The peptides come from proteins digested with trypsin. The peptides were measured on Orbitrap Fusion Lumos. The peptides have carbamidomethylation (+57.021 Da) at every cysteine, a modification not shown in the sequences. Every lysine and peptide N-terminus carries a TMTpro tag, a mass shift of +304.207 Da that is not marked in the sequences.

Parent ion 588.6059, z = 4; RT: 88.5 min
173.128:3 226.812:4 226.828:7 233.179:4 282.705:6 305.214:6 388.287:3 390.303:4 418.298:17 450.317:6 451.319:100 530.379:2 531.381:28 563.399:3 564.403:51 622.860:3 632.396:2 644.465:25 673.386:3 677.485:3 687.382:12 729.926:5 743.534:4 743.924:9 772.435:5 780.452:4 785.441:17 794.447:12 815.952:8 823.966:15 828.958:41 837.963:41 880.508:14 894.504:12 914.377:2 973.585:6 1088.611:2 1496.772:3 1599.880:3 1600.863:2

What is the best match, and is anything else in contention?
ILLVDDDRELTSLLK (confident, 99%)

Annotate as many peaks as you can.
{"y2++": 282.705, "intact tag": 305.214, "a1+": 390.303, "b1+": 418.298, "y1+": 451.319, "b2+": 531.381, "y2+": 564.403, "b8++": 622.860, "y8++": 632.396, "b3+": 644.465, "y3+": 677.485, "b9++": 687.382, "b4+": 743.534, "b10++": 743.924, "b11-H2O++": 785.441, "b11++": 794.447, "b12-H2O++": 828.958, "b12++": 837.963, "b13++": 894.504, "b6+": 973.585, "b7+": 1088.611}

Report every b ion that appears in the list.
b1, b2, b3, b4, b6, b7, b8, b9, b10, b11, b12 and b13.

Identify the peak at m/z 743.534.
m/z 743.534: b4+, the first 4 residues (ILLV), charge 1+.

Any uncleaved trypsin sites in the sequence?
The peptide has 1, after R8.